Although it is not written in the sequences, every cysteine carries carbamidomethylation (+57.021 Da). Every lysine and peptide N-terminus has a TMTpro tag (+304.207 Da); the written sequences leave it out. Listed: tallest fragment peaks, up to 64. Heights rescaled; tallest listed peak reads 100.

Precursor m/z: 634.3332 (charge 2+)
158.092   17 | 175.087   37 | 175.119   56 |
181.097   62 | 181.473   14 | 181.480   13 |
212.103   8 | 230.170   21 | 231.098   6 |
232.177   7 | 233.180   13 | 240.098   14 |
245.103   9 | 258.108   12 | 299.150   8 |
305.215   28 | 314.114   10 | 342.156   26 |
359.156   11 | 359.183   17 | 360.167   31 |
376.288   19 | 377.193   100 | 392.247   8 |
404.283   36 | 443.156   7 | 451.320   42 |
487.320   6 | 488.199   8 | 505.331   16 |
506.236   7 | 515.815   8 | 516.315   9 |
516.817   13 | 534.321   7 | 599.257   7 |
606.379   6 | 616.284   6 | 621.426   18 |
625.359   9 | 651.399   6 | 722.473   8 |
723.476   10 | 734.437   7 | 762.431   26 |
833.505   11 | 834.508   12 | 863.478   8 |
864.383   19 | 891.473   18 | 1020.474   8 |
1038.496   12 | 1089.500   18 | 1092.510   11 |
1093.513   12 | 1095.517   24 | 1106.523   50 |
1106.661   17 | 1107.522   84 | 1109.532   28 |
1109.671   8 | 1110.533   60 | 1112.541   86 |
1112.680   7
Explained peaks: 175.119 (y1), 377.193 (y2), 506.236 (y3), 864.383 (y6), 404.283 (b1), 505.331 (b2), 762.431 (b4), 891.473 (b5), 158.092 (y1-NH3), 359.183 (y2-H2O), 360.167 (y2-NH3), 616.284 (y4-H2O), 487.320 (b2-H2O), 376.288 (a1), 606.379 (a3), 734.437 (a4), 863.478 (a5), 359.156 (internal-TEQ), 488.199 (internal-TEQE), 305.215 (intact tag)
Leading candidate: VTEQEW[+15.9949]R
Assignment confidence: highly likely, 90%
Lower-ranked matches: none in contention

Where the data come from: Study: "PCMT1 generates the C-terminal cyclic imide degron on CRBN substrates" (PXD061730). Species in the dataset: Homo sapiens and Mus musculus. Conditions of this sample: run type: fraction series; material: hippocampus; tmt channels: wild type and Crbn knockout mice (4 each); fraction: 14. Cleaved with trypsin. Fragmentation was carried out by HCD, with Orbitrap Eclipse as the instrument.